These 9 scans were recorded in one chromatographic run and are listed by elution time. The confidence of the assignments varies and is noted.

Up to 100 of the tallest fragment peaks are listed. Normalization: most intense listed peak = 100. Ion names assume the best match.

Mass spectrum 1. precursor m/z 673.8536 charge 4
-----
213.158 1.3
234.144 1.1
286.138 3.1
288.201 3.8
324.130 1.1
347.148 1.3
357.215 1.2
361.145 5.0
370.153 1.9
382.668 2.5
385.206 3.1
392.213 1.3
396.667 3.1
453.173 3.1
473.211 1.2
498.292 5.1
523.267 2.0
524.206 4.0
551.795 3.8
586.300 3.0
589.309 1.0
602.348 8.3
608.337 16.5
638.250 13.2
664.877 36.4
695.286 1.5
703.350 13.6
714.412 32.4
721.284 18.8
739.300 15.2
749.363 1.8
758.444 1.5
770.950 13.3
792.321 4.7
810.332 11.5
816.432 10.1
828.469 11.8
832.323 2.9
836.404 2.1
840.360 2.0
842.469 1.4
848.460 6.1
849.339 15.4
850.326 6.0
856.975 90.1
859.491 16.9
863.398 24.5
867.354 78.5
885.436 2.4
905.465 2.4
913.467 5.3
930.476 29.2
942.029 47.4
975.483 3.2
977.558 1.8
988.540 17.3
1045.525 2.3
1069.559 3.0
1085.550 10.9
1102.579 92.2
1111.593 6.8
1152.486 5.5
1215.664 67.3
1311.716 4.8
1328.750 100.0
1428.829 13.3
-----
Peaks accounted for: 213.158: int. LV, 234.144: y2, 286.138: int. IGD, 324.130: b3, 361.145: b7-H2O(2+), 370.153: b7(2+), 385.206: int. GDLV, 392.213: y4, 396.667: b8-H2O(2+), 453.173: b4, 524.206: b5, 551.795: y10(2+), 602.348: y6, 608.337: y11(2+), 638.250: b6, 664.877: y12(2+), 714.412: y13(2+), 721.284: b7-H2O, 739.300: b7, 758.444: y7, 770.950: y14(2+), 792.321: b8-H2O, 810.332: b8, 828.469: y15(2+), 842.469: y8-NH3, 848.460: y16-NH3(2+), 849.339: b9-H2O, 850.326: b9-NH3, 856.975: y16(2+), 859.491: y8, 867.354: b9, 942.029: y18(2+), 977.558: y19(2+), 988.540: y9, 1085.550: y10-NH3, 1102.579: y10, 1111.593: y22-H2O(2+), 1152.486: b12, 1215.664: y11, 1311.716: y12-NH3, 1328.750: y12
Candidate: AHDEANTAGIGDLVLINETRPLSASK
Assignment confidence: 99%

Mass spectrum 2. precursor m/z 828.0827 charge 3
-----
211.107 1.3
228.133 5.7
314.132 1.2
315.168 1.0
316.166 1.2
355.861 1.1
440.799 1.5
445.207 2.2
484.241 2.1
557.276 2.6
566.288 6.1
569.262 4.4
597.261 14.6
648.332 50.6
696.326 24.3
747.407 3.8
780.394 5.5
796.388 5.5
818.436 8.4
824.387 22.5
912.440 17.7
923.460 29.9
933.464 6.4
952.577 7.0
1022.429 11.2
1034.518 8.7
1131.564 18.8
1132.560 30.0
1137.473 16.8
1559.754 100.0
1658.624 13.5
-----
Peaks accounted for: 211.107: b2-NH3, 228.133: b2, 314.132: int. PTD, 315.168: y3-H2O, 316.166: int. PFA, 445.207: int. PFAE, 484.241: int. PTDAV, 557.276: y11-H2O(2+), 566.288: y11(2+), 648.332: y6, 747.407: y7, 780.394: y15(2+), 796.388: a8, 818.436: y8, 824.387: b8, 923.460: b9, 933.464: y9, 1034.518: y10, 1131.564: y11, 1559.754: y15
Candidate: VQVSTDGHVPPSFPTDAVPFAEGK
Assignment confidence: 90%

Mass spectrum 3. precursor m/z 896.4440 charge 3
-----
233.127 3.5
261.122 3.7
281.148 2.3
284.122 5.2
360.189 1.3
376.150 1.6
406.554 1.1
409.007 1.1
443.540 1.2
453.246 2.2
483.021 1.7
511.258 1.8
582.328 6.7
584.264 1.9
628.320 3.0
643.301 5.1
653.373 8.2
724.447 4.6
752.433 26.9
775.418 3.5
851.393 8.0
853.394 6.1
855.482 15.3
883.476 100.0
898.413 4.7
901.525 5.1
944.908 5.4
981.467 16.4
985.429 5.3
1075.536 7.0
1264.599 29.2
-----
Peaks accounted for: 233.127: int. PY-CO, 261.122: int. PY, 281.148: y2, 284.122: int. PAD, 360.189: int. PYV, 376.150: int. DPY, 582.328: b5, 643.301: int. PADPYV, 653.373: b6, 752.433: b7, 855.482: a8, 883.476: b8
Candidate: SRQPLAVMPQGVEQVDQPADPYVY
Assignment confidence: 60%
Other possibilities: another sequence or form (40%)

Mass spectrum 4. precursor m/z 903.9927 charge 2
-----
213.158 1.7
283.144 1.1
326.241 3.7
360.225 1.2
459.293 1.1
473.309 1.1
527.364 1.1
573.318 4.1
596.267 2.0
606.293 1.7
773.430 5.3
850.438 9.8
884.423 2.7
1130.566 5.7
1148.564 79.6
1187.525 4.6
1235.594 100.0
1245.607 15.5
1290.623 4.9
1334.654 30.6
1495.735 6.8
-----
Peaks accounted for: 213.158: b2, 326.241: b3, 360.225: int. LFV, 473.309: b4, 850.438: y8, 1148.564: y11, 1235.594: y12, 1334.654: y13
Candidate: VLLFVSPSNPTGAVYSR
Assignment confidence: 90%

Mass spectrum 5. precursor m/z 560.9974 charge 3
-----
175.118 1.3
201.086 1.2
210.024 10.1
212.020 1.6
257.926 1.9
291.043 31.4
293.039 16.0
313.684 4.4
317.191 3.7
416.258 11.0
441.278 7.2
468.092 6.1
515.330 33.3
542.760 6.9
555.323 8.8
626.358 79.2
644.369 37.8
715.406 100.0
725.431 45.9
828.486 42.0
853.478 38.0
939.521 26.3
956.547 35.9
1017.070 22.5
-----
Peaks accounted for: 175.118: y1, 201.086: int. AE, 313.684: b7(2+), 317.191: y3, 416.258: y4, 441.278: b5, 515.330: y5, 555.323: b6, 626.358: b7, 644.369: y6, 715.406: y7, 725.431: b8, 828.486: y8, 853.478: b9, 939.521: y9-NH3, 956.547: y9
Candidate: KGAALNAVQIAEVVAAR
Assignment confidence: 99%

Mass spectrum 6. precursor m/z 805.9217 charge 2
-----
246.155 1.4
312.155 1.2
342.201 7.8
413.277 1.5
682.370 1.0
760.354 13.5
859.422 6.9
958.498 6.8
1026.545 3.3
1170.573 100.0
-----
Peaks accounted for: 246.155: y2, 312.155: int. DVP, 342.201: b3, 760.354: y8, 859.422: y9, 958.498: y10, 1170.573: y12
Candidate: LLDVPDVVGAAEADAR
Assignment confidence: 90%

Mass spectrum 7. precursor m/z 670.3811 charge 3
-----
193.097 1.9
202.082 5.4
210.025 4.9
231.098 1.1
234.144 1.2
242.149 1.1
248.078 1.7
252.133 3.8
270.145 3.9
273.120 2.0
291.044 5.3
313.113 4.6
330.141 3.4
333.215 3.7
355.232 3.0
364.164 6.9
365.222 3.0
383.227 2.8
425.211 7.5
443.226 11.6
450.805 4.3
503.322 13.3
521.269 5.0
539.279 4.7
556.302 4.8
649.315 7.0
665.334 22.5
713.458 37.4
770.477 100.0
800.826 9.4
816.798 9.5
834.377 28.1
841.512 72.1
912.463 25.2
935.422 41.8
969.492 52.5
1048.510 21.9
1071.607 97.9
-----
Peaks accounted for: 202.082: b2, 231.098: int. TE, 234.144: y2, 242.149: int. AGI, 252.133: int. PAT-H2O, 270.145: int. PAT, 273.120: b3, 313.113: b4-NH3, 330.141: b4, 333.215: y3, 355.232: int. AGII, 383.227: int. IPAT, 425.211: b5-H2O, 443.226: b5, 503.322: y5, 539.279: b6-NH3, 556.302: b6, 713.458: y7, 770.477: y8, 841.512: y9, 1071.607: y11
Candidate: SNAGIIPATITEAGPIGLVSK
Assignment confidence: 99%

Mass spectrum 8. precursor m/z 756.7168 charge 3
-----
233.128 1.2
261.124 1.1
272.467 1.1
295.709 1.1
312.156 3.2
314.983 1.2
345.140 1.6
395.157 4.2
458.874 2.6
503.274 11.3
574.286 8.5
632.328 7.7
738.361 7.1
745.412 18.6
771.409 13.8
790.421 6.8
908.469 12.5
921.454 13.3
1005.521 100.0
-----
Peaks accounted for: 233.128: int. YP-CO, 261.124: int. YP, 312.156: int. PVD, 345.140: int. NET, 503.274: y5, 574.286: int. PYIEA, 632.328: y6, 745.412: y7, 771.409: b7-H2O, 908.469: y8, 1005.521: y9
Candidate: ALFNETLPVDYPYIEAVADK
Assignment confidence: 90%

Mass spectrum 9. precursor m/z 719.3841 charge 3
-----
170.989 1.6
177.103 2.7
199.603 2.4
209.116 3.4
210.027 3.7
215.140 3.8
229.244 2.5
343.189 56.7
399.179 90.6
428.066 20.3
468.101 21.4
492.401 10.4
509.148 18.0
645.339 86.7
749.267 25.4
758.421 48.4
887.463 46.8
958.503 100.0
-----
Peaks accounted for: 215.140: b2, 645.339: y5, 758.421: y6, 887.463: y7, 958.503: y8
Candidate: TLLGFLPDNNLAELPEFPR
Assignment confidence: 90%

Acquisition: This sample is of Clavibacter nebraskensis NCPPB 2581 origin. Cells removed by centrifugation and filtration; filtrate concentrated (10 kDa), TCA-acetone precipitation, reduction, alkylation, dialysis, trypsin digestion, C18 desalting; nanoLC (C18, 120 min gradient) Q Exactive. Conditions of this sample: material: bacterial secretome; strain: DOAB232 (weakly aggressive); medium: tomato xylem sap (non-host). Proteolysis: trypsin. Mass spectrometer used: Q Exactive.